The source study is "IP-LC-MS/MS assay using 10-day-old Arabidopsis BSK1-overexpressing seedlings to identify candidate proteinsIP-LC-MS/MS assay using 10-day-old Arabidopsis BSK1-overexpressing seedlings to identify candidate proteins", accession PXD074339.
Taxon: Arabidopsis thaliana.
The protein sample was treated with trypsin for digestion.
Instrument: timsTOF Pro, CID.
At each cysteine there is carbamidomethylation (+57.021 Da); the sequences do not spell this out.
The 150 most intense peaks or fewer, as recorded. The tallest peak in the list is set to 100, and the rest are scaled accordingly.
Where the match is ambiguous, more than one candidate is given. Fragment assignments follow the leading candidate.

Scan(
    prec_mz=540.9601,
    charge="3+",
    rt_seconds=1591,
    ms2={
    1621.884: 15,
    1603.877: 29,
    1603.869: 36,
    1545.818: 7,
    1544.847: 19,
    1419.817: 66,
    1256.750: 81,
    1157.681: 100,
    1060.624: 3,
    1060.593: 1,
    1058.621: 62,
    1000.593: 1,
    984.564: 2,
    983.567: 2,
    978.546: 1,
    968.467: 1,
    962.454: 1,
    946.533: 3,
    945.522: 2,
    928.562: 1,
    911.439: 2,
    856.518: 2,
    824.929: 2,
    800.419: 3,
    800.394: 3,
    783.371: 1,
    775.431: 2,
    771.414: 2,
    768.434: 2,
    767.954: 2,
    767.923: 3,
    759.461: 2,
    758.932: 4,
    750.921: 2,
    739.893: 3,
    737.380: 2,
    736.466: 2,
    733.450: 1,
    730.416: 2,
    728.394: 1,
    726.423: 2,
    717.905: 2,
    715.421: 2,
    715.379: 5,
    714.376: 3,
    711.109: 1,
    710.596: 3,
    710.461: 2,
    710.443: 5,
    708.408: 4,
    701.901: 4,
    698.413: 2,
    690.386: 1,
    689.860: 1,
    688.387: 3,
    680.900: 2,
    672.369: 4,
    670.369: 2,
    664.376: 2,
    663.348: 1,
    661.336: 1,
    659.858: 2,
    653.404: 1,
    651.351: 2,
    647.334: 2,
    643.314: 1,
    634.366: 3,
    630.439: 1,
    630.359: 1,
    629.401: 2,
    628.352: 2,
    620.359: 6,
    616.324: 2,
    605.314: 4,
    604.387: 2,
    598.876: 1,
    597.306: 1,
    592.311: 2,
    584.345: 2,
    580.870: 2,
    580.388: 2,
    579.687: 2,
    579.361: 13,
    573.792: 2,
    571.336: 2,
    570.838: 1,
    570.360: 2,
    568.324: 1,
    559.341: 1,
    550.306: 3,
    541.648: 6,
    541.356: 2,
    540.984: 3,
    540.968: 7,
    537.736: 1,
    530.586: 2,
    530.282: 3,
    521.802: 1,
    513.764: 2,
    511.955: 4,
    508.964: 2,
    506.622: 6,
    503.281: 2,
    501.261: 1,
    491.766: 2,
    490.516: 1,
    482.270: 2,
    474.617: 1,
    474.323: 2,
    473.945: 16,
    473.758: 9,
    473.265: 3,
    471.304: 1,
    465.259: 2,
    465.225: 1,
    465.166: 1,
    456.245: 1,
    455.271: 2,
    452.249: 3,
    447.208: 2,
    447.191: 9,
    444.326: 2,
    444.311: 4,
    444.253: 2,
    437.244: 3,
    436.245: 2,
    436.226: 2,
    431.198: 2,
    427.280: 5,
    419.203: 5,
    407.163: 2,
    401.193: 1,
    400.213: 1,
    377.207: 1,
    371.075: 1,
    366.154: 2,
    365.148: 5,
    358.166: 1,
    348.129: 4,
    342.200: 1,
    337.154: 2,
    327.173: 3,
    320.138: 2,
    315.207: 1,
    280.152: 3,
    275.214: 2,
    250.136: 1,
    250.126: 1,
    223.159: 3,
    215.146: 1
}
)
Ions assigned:
444.31,y3
559.34,y4
688.39,y5
945.52,y7
473.27,y7^2+
1058.62,y8
1157.68,y9
1256.75,y10
1419.82,y11
473.95,y11^3+
511.96,y12^3+
365.15,b3
427.28,y3-NH3
670.37,y5-H2O
800.39,y6-NH3
400.21,y6-H2O^2+
620.36,y10-NH3^2+
701.90,y11-NH3^2+
447.19,b4-NH3
715.38,b12-NH3^2+
337.15,a3
540.97,precursor^3+
358.17,internal EDI
366.15,b3 isotope
Potential peptides:
1. SNYVVLKEEDIRR (prob. 98%)
Formula: C70H117N21O23 | Mass error: -2.9 ppm | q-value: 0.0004 | From protein: Probable E3 ubiquitin-protein ligase ARI5 (ARI5, Q8L829) | Position in protein: 53-65 | Organism: Arabidopsis thaliana | Precursor neutral mass: 1619.858 Da | Residues the ladder does not order: K7-E8, I11-R13